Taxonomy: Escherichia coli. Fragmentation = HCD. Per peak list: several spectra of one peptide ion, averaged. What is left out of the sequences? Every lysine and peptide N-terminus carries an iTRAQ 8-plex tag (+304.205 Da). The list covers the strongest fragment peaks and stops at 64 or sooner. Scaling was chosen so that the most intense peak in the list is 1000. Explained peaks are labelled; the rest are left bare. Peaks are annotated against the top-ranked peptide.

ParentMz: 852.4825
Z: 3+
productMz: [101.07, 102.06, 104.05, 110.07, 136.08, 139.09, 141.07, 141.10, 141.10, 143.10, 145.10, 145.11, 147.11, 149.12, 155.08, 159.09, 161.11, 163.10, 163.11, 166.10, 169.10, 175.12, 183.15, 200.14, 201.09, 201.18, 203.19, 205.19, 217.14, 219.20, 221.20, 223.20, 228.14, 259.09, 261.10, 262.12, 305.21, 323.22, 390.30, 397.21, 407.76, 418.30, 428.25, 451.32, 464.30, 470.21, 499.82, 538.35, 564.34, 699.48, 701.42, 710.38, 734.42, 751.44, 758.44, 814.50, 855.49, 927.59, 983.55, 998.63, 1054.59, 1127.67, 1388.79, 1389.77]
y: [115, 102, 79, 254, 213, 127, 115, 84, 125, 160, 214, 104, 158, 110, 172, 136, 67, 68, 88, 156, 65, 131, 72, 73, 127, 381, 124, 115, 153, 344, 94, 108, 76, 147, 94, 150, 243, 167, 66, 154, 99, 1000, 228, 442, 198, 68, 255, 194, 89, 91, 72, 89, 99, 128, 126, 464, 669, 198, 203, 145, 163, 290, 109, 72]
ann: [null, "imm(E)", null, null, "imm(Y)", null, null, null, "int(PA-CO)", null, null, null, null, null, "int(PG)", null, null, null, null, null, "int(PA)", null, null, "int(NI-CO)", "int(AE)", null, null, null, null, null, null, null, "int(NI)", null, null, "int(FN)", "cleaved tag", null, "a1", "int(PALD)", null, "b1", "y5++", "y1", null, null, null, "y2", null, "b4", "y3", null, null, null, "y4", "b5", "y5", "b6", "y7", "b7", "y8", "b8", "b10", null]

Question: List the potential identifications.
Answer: LPALDLAEFNIAGAPGYSK (99%)

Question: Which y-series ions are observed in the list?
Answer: y1, y2, y3, y4, y5, y7 and y8.

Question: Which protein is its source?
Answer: Alpha-2-macroglobulin (yfhM, P76578), residues 368 to 386.

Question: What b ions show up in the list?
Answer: b1, b4, b5, b6, b7, b8 and b10.

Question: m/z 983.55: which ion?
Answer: It is y7 at m/z 983.55: the last 7 residues (GAPGYSK), charge 1+.